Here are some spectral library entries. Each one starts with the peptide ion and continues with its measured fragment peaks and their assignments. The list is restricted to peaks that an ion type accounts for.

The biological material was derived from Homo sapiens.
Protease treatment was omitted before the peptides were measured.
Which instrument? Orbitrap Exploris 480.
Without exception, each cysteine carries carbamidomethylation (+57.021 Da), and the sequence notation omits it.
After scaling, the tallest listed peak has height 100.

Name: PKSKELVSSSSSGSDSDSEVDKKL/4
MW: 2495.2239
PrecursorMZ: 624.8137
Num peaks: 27
147.077 18 int. SS-CO
175.073 17 int. SS
226.155 20 b2
388.292 20 y3
391.742 56 b7^2
409.733 14 y7^2
435.260 25 b8^2
478.774 16 b9^2
503.319 14 y4
510.764 21 y9^2
602.388 15 y5
611.794 17 y11^2
620.312 42 precursor-H2O^4
620.564 44 precursor-NH3^4
640.304 29 y12^2
683.420 19 b6
683.820 54 y13^2
727.337 56 y14^2
738.857 17 b15^2
757.703 23 y22^3
770.855 47 y15^2
782.486 26 b7
800.403 14 y23^3
814.372 51 y16^2
818.456 16 y7
839.879 17 b17^2
857.887 100 y17^2
Probability correct: 99%